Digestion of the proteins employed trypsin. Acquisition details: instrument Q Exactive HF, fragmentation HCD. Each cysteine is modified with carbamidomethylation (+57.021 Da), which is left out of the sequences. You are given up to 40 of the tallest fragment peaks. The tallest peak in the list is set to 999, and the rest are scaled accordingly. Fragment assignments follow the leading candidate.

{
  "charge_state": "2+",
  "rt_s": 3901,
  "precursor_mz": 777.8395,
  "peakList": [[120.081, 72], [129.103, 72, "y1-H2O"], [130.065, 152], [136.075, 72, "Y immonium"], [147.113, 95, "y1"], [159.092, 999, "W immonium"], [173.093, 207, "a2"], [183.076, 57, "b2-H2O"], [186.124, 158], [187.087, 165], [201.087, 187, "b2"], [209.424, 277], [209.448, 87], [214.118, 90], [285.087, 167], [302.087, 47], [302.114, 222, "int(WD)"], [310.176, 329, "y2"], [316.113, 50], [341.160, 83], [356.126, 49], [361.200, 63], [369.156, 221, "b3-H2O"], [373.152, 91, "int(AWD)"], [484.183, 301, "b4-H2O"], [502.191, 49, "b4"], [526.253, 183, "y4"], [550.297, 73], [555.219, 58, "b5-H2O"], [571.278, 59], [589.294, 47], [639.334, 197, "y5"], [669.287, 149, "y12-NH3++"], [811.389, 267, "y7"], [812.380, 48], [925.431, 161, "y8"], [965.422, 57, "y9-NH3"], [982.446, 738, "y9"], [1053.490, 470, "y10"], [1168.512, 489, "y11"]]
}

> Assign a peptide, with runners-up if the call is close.
EAWDAGNGDLSEYK (0.99)

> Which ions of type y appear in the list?
y1, y2, y4, y5, y7, y8, y9, y10 and y11.

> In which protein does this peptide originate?
Glucose-6-phosphate 1-dehydrogenase (zwf, A0A3S6QX85, Liquorilactobacillus hordei), residues 446 to 459.

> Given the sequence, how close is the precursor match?
The computed m/z is 777.8390; the error is therefore +0.7 ppm.

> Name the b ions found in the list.
b2 and b4.